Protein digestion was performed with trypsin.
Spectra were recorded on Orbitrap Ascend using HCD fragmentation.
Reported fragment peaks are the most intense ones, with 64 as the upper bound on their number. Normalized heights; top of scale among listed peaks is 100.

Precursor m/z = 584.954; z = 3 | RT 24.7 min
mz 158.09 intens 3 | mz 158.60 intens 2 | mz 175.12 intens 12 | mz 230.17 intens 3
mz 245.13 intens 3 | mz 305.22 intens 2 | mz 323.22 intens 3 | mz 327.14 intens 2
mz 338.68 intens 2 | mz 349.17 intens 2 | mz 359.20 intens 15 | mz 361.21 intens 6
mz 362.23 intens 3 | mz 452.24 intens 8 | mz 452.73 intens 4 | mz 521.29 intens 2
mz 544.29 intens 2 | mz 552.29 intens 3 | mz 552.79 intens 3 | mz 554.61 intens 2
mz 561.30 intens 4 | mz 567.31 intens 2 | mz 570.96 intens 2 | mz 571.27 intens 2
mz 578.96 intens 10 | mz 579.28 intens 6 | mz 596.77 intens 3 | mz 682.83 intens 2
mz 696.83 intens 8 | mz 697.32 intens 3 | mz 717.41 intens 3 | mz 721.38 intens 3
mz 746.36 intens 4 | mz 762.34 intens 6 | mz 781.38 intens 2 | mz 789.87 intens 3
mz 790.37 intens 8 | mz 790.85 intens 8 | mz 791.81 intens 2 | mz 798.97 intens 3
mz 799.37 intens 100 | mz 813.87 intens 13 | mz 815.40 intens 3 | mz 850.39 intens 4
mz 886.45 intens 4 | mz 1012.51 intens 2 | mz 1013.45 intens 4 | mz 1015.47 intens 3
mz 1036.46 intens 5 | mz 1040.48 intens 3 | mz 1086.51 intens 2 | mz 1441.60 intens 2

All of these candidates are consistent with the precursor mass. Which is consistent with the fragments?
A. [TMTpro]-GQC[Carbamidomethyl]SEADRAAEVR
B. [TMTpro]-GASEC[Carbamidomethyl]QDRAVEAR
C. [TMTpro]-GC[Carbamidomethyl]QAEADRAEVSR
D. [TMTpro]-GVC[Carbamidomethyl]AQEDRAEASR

[TMTpro]-GC[Carbamidomethyl]QAEADRAEVSR, choice C. Looking at matched b and y ions, we get 3 for A, 3 for B, 11 for C and 4 for D.

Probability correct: 99%
Identified fragments: 359.20 y_6^2, 175.12 y_1, 578.96 precursor-H2O^3, 452.24 y_8^2, 696.83 b_10^2, 579.28 precursor-NH3^3, 1036.46 b_7, 561.30 y_5, 886.45 y_8-NH3, 850.39 b_5, 746.36 b_11^2, 815.40 y_7-NH3, 717.41 y_6, 789.87 b_12^2, 1015.47 y_9-NH3, 158.09 y_1-NH3, 245.13 y_2-NH3, 362.23 b_1, 1086.51 y_10-NH3